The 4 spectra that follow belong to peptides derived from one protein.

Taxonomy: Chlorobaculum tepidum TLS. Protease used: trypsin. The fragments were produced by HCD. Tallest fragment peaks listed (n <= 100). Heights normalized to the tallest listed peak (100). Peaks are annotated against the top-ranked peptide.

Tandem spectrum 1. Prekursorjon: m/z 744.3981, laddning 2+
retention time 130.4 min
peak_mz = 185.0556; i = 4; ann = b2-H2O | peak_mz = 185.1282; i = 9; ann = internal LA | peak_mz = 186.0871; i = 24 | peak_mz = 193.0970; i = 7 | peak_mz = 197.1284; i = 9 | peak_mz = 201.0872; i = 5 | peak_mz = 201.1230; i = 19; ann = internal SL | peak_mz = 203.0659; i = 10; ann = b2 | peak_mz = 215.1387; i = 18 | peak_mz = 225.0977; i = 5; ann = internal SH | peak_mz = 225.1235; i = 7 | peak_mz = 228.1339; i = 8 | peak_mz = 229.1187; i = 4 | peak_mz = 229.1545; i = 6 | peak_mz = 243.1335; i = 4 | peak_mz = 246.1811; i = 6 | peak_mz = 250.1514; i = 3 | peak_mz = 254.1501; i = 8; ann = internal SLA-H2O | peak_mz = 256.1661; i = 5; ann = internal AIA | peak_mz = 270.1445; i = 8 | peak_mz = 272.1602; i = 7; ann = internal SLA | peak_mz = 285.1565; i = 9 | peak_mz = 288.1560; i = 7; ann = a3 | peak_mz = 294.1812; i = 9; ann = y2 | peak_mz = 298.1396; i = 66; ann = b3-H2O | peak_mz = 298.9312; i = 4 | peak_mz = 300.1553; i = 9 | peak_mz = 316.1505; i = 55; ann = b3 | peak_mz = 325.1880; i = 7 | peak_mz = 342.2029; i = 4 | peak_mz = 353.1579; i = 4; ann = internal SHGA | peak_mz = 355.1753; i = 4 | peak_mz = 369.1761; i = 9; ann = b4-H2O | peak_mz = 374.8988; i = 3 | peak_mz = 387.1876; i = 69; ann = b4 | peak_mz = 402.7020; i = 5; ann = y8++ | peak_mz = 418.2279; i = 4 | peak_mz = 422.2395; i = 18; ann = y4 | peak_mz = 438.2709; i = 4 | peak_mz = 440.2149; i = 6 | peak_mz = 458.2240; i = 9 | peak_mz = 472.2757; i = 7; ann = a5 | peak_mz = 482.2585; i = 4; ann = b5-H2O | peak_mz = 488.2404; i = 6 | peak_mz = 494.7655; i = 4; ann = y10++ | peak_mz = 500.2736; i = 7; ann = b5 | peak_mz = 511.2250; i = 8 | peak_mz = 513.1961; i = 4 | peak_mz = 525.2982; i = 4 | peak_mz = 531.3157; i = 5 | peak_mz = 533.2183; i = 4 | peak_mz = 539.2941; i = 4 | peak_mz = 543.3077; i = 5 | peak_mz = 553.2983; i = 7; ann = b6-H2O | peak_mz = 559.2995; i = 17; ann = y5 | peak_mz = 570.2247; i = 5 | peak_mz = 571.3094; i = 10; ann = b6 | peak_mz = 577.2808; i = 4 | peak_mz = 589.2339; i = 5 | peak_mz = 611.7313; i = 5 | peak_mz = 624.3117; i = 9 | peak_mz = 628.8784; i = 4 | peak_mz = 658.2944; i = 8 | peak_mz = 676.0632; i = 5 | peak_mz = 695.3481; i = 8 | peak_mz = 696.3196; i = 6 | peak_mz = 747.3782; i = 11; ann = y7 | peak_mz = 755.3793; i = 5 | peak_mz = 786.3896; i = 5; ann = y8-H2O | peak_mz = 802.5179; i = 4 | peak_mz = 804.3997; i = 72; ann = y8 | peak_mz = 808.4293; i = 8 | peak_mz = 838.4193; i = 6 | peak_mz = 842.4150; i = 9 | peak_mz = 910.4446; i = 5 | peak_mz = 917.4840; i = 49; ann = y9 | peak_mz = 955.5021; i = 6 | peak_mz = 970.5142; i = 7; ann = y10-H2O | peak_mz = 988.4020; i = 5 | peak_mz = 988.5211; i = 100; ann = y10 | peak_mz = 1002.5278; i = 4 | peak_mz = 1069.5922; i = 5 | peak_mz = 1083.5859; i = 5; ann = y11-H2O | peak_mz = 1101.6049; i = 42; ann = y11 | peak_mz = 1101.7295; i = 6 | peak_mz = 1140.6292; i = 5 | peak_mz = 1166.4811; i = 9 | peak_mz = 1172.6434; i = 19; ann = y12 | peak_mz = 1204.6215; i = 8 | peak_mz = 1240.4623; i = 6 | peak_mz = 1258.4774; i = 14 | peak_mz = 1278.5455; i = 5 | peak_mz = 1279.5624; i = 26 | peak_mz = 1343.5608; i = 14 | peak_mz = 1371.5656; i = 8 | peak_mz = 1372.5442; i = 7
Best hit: DSLAIAIGTSHGAFK (confidence 99%)

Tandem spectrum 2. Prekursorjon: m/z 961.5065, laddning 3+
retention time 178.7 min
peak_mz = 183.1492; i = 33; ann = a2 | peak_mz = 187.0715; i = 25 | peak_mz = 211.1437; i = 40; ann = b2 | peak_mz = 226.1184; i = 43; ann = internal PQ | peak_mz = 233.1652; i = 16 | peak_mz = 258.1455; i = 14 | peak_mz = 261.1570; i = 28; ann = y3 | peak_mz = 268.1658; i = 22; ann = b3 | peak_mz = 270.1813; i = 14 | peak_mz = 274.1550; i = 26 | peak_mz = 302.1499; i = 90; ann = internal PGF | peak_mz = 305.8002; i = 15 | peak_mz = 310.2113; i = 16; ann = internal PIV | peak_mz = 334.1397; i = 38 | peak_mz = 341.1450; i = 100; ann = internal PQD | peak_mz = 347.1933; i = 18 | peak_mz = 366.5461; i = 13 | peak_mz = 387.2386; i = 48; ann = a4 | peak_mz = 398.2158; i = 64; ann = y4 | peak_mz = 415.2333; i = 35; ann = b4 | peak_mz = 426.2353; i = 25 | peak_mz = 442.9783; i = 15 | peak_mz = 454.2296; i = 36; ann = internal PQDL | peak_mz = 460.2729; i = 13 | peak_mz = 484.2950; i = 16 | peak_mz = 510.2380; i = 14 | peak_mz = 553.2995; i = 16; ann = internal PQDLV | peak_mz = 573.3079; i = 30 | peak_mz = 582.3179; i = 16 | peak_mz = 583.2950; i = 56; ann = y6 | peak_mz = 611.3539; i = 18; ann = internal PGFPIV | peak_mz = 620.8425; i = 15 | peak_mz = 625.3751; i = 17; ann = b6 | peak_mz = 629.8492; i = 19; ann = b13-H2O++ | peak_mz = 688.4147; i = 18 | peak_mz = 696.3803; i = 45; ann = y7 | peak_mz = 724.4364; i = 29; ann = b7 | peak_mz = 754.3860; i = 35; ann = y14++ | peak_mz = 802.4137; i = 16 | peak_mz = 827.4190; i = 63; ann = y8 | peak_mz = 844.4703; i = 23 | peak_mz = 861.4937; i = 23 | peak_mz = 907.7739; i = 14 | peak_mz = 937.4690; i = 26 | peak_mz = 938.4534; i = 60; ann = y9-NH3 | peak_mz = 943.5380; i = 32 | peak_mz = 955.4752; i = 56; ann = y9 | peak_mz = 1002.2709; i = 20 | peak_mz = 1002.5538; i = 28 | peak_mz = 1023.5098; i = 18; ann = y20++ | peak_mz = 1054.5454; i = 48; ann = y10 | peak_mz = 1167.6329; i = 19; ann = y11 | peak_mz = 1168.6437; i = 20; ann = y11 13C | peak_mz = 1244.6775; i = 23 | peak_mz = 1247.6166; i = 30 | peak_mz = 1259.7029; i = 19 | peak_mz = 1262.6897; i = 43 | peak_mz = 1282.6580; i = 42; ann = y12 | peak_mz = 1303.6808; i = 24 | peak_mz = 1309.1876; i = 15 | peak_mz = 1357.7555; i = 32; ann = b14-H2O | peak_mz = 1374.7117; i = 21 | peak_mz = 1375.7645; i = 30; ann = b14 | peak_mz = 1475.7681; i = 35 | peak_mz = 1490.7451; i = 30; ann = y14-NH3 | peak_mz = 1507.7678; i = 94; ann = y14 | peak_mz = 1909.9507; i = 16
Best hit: IPGFPIVLHGASSVPQDLVQMINAHGGK (confidence 90%)

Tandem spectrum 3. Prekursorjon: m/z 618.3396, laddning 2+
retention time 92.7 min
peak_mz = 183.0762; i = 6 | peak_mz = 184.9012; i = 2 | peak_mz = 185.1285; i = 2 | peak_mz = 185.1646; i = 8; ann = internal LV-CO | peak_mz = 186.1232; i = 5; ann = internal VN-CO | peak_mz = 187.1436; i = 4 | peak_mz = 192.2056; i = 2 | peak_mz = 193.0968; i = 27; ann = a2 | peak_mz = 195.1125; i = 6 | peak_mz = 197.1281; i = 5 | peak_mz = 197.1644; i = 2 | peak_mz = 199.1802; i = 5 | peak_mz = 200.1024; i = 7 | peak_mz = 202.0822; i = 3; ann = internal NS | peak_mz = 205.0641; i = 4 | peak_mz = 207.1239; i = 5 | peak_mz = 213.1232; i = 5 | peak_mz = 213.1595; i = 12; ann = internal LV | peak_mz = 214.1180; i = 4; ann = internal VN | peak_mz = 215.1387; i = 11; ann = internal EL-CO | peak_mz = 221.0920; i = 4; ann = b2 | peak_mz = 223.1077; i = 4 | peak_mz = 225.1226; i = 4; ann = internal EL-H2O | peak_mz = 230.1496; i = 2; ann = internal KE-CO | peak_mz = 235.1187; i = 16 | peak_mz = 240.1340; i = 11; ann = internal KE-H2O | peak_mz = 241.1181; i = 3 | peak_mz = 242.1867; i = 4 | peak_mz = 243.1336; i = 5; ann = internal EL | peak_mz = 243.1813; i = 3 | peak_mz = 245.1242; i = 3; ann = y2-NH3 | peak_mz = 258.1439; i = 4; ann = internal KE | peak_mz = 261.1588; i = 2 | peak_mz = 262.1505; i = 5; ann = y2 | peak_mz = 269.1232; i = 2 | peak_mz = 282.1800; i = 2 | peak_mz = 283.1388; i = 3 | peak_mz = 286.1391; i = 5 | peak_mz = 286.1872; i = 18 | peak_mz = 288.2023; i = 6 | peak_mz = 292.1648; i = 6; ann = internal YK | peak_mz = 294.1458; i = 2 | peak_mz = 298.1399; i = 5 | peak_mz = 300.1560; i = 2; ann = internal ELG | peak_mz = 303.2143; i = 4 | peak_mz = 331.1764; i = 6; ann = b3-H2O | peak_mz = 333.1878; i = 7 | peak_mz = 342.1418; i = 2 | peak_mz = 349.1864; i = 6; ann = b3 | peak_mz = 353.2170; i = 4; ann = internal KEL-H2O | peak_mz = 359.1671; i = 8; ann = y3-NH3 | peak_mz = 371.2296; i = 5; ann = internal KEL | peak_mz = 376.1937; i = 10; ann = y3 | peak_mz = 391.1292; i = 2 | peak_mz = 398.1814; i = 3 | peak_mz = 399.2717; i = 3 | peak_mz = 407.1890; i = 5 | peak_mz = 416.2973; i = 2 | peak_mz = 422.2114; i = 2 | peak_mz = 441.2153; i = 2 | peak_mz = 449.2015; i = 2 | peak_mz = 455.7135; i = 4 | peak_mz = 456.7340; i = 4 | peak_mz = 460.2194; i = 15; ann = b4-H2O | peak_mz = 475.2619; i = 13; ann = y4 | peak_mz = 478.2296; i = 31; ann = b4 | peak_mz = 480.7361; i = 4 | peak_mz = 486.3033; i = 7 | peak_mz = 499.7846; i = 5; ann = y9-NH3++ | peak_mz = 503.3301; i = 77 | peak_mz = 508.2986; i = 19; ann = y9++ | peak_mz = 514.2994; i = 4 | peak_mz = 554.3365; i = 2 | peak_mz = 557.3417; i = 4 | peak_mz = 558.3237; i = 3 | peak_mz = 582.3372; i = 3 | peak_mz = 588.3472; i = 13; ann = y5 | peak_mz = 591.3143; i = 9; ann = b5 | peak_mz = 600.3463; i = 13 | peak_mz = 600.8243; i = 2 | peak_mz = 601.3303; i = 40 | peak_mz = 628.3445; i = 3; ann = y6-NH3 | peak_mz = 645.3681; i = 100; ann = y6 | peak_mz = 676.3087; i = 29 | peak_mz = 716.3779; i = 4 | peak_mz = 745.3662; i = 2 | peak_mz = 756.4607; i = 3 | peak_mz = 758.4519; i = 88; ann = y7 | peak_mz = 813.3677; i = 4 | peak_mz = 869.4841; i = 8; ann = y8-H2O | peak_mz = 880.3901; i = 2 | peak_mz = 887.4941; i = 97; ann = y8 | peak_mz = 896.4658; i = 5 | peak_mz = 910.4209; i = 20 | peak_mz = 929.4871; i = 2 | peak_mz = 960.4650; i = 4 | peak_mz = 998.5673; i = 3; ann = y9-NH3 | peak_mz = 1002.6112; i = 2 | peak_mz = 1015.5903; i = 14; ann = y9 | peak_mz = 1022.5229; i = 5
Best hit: GYKELGLVNSR (confidence 99%)

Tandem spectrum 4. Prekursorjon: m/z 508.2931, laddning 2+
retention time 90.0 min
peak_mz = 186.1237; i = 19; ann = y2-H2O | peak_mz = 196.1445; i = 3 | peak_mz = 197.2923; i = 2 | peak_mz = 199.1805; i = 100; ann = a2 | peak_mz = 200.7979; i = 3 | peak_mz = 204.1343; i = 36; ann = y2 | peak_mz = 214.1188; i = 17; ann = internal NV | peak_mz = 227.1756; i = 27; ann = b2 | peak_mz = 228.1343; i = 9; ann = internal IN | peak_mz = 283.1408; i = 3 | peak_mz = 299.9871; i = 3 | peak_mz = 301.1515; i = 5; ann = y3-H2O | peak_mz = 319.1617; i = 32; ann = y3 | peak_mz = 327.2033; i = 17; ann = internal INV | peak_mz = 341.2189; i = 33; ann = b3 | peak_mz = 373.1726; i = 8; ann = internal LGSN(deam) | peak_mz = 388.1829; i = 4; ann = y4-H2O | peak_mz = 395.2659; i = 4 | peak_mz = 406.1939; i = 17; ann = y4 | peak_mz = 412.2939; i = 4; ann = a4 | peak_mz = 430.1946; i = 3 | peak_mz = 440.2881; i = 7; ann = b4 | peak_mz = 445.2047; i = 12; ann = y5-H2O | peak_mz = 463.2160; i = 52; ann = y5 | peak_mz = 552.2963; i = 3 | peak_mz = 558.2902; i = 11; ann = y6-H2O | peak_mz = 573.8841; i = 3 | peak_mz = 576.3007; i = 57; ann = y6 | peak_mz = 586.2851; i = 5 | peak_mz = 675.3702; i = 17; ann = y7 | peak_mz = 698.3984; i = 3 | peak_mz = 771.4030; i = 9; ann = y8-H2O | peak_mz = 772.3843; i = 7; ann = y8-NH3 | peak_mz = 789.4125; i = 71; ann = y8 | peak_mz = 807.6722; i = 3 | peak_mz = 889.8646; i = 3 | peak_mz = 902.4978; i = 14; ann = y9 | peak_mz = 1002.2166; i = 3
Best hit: IINVLGSN(deam)GK (confidence 99%)

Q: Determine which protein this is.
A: fructose-bisphosphate aldolase (fbaA, Q8KDJ7).

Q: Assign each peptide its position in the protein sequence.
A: GYKELGLVNSR (6-16), DSLAIAIGTSHGAFK (182-196), IPGFPIVLHGASSVPQDLVQMINAHGGK (217-244), IINVLGSNGK (313-322).

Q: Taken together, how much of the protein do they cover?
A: The protein has 323 residues and they cover 64 of them (20%).